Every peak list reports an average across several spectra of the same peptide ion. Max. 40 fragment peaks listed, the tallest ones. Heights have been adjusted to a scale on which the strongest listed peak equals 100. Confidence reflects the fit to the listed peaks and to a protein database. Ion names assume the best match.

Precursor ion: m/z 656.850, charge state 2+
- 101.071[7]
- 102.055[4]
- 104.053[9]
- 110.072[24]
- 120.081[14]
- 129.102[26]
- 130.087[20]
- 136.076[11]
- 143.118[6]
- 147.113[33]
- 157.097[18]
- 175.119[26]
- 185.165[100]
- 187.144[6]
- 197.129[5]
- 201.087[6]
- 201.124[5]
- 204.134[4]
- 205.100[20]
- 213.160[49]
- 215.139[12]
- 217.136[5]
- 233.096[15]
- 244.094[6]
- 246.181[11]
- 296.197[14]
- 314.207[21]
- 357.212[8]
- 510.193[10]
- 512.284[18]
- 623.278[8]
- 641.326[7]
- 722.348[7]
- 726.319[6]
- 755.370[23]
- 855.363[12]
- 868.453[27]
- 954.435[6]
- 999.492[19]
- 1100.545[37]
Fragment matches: y1 +K at 147.113 | y2 +V at 246.181 | y4 +HE at 512.284 | y5 +E at 641.326 | y6 +N at 755.370 | y7 +L at 868.453 | y8 +M at 999.492 | y9 +T at 1100.545 | b2 +VL at 213.160 | b3 +T at 314.207 | y1-H2O at 129.102 | y1-NH3 at 130.087 | y3-H2O at 357.212 | b3-H2O at 296.197 | a2 at 185.165 | int. LT-CO at 187.144 | int. LT-H2O at 197.129 | int. TM-CO at 205.100 | int. LT at 215.139 | int. TM at 233.096 | int. NE at 244.094 | int. NEHE at 510.193 | imm. E at 102.055 | imm. M at 104.053 | imm. H at 110.072
Best match: VLTMLNEHEVK (high, 99%)
Mods: none
Source protein: Glutamine synthetase (glnA, P0A9C5)
Taxon: Escherichia coli
Order not fixed by the main ion series: V1-L2, H8-E9

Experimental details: Source organism: Escherichia coli. Fragmentation type: HCD.